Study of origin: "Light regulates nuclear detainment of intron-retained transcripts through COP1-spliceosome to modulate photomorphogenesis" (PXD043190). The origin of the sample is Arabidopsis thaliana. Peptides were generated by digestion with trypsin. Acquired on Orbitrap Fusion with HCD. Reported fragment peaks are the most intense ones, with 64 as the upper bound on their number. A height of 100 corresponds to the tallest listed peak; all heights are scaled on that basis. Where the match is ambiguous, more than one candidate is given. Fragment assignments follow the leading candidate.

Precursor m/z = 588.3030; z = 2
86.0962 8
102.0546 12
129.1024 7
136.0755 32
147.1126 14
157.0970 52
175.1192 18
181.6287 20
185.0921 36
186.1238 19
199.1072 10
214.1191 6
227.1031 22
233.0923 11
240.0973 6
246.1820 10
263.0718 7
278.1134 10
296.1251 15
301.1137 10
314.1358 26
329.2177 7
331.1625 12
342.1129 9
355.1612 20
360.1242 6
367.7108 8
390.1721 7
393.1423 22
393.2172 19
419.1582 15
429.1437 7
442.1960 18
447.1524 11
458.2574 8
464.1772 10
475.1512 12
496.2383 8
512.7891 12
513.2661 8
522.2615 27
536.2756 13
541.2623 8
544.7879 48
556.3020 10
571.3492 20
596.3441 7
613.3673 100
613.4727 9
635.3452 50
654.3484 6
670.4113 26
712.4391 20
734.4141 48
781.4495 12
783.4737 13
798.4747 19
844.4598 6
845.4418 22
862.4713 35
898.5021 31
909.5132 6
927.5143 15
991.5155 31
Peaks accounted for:
- y(1), 147.1126
- y(2), 246.1820
- y(3), 393.2172
- y(4), 522.2615
- y(5), 635.3452
- y(6), 734.4141
- y(6)^2+, 367.7108
- y(7), 862.4713
- y(8), 991.5155
- y(9)^2+, 544.7879
- b(2), 185.0921
- b(3), 314.1358
- b(4), 442.1960
- b(5), 541.2623
- b(6), 654.3484
- y(1)-18, 129.1024
- y(3)-64, 329.2177
- y(5)-64, 571.3492
- y(6)-64, 670.4113
- y(7)-64, 798.4747
- y(7)-18, 844.4598
- y(7)-17, 845.4418
- y(8)-64, 927.5143
- y(9)-64^2+, 512.7891
- y(9)-17^2+, 536.2756
- b(3)-18, 296.1251
- a(2), 157.0970
- a(5), 513.2661
- precursor-64^2+, 556.3020
- internal PE-28, 199.1072
- internal PE, 227.1031
- internal PEQ, 355.1612
- internal LEM[Oxidation], 390.1721
- immonium L/I, 86.0962
- immonium E, 102.0546
Likeliest peptide: SPEQVLEM[Oxidation]VK [99%]
Monoisotopic mass: 1174.5904 Da
Error: +0.9 ppm
Explained intensity: 60%
Backbone bonds with an ion: 9 of 9
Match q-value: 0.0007
Observed mass: 1174.591 Da
Residues whose order the peaks leave open: none